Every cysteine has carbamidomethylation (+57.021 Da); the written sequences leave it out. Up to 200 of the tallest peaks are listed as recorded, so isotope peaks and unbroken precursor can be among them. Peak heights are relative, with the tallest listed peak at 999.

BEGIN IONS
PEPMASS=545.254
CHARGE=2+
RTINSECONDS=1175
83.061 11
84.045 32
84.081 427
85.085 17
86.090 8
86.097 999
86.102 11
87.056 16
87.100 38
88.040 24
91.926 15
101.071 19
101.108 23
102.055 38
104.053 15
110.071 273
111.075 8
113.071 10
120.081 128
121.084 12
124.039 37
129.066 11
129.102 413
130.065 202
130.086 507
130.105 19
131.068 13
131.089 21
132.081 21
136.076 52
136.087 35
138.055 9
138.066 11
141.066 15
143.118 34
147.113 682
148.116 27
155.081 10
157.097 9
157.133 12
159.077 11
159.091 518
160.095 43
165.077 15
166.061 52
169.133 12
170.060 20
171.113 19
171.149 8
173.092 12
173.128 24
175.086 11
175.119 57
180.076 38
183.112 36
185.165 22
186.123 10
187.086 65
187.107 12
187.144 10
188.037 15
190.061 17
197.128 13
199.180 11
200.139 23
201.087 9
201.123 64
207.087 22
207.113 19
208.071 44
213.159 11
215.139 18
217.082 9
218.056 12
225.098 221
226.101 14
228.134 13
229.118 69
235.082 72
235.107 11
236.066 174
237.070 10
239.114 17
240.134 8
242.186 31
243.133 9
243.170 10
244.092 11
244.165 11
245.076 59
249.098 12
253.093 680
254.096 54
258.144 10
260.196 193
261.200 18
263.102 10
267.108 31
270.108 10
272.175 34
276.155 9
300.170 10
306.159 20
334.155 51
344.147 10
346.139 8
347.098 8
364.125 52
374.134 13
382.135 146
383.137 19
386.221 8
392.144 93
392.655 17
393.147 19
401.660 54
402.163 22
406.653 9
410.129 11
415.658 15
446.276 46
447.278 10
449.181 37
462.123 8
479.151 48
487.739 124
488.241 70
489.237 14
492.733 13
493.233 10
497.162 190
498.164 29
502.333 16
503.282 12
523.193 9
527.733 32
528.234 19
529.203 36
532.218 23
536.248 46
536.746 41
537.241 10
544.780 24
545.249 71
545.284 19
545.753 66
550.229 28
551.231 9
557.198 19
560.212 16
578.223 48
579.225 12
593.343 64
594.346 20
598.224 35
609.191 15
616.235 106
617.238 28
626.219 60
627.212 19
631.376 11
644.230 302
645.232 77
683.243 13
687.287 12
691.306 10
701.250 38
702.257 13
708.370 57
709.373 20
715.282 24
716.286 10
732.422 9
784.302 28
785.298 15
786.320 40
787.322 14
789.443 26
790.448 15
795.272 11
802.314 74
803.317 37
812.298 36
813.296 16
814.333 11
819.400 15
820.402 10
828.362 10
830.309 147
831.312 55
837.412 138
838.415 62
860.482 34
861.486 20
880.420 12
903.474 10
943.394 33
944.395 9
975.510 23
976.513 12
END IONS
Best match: DHEDFWIK
Confidence: very high, 99%
Mods: none
Molecular formula: C51H68N12O15
Explained intensity: 77%
Order not fixed by the main ion series: none
Explained peaks:
| m/z | ion |
|---|---|
| 84.045 | immonium E-H2O |
| 84.081 | immonium K-NH3 |
| 85.085 | immonium K-NH3 13C |
| 86.097 | immonium L/I |
| 87.100 | immonium L/I 13C |
| 88.040 | a1 |
| 101.108 | immonium K |
| 102.055 | immonium E |
| 110.071 | immonium H |
| 111.075 | immonium H 13C |
| 120.081 | immonium F |
| 121.084 | immonium F 13C |
| 129.102 | y1-H2O |
| 130.086 | y1-NH3 |
| 130.105 | y1-H2O 13C |
| 131.089 | y1-NH3 13C |
| 147.113 | y1 |
| 148.116 | y1 13C |
| 159.091 | immonium W |
| 160.095 | immonium W 13C |
| 217.082 | internal ED-CO |
| 225.098 | a2 |
| 226.101 | a2 13C |
| 235.082 | b2-H2O |
| 235.107 | internal DF-CO |
| 239.114 | internal HE-CO |
| 242.186 | y2-H2O |
| 243.170 | y2-NH3 |
| 245.076 | internal ED |
| 249.098 | internal HE-H2O |
| 253.093 | b2 |
| 254.096 | b2 13C |
| 260.196 | y2 |
| 261.200 | y2 13C |
| 263.102 | internal DF |
| 267.108 | internal HE |
| 272.175 | internal WI-CO |
| 300.170 | internal WI |
| 306.159 | internal FW-CO |
| 334.155 | internal FW |
| 364.125 | b3-H2O |
| 374.134 | internal EDF-H2O |
| 382.135 | b3 |
| 383.137 | b3 13C |
| 392.144 | internal EDF |
| 393.147 | internal EDF 13C |
| 406.653 | b6-H2O^2+ |
| 415.658 | b6^2+ |
| 446.276 | y3 |
| 447.278 | y3 13C |
| 449.181 | internal DFW |
| 479.151 | b4-H2O |
| 487.739 | y7^2+ |
| 488.241 | y7^2+ 13C |
| 497.162 | b4 |
| 498.164 | b4 13C |
| 529.203 | internal HEDF |
| 536.248 | prec-H2O^2+ |
| 536.746 | prec-H2O^2+ 13C |
| 545.249 | prec^2+ |
| 545.753 | prec^2+ 13C |
| 578.223 | internal EDFW |
| 579.225 | internal EDFW 13C |
| 593.343 | y4 |
| 594.346 | y4 13C |
| 616.235 | a5 |
| 617.238 | a5 13C |
| 626.219 | b5-H2O |
| 644.230 | b5 |
| 645.232 | b5 13C |
| 708.370 | y5 |
| 709.373 | y5 13C |
| 802.314 | a6 |
| 803.317 | a6 13C |
| 812.298 | b6-H2O |
| 813.296 | b6-H2O 13C |
| 819.400 | y6-H2O |
| 820.402 | y6-H2O 13C |
| 830.309 | b6 |
| 831.312 | b6 13C |
| 837.412 | y6 |
| 838.415 | y6 13C |
| 943.394 | b7 |
| 944.395 | b7 13C |

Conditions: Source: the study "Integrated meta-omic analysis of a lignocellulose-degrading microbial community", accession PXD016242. Proteins were subjected to digestion with trypsin. These are HCD spectra acquired on Q Exactive.